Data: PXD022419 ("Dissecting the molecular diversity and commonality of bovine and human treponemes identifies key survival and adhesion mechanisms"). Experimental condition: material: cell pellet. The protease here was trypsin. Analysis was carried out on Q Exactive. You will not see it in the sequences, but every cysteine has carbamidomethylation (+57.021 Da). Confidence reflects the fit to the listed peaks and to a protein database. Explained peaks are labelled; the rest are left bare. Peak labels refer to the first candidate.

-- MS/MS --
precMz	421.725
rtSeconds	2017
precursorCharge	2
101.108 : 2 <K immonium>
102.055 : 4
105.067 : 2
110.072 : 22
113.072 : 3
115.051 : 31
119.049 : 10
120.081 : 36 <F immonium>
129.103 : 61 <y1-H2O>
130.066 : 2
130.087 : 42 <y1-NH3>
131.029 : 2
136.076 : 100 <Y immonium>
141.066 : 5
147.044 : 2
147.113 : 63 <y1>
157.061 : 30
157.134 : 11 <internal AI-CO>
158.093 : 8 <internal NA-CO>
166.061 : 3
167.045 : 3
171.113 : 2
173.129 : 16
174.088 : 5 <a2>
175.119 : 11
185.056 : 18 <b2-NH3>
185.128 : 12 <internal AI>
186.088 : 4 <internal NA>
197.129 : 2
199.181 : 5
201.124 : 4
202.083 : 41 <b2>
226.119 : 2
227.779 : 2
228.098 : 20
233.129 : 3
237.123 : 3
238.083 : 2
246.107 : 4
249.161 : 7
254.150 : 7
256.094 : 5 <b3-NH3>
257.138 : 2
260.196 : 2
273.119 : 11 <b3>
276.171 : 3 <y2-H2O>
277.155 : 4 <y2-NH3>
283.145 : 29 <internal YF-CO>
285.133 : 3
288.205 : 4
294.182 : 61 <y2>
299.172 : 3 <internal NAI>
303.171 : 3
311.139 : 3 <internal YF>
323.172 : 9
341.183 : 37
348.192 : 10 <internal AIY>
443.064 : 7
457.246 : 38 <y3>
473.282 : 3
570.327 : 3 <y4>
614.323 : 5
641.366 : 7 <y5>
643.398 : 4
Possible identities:
#1 SNAIYFK (high)
Chemical formula: C40H59N9O11 | Theoretical neutral mass: 841.4334 Da | Cleavages seen: 5 of 6 | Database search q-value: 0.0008 | Protein match: Site-specific DNA-methyltransferase (FUT82_12495, A0AAE6IV25) | Measured neutral mass: 841.435 Da | Order taken from the database: S1-N2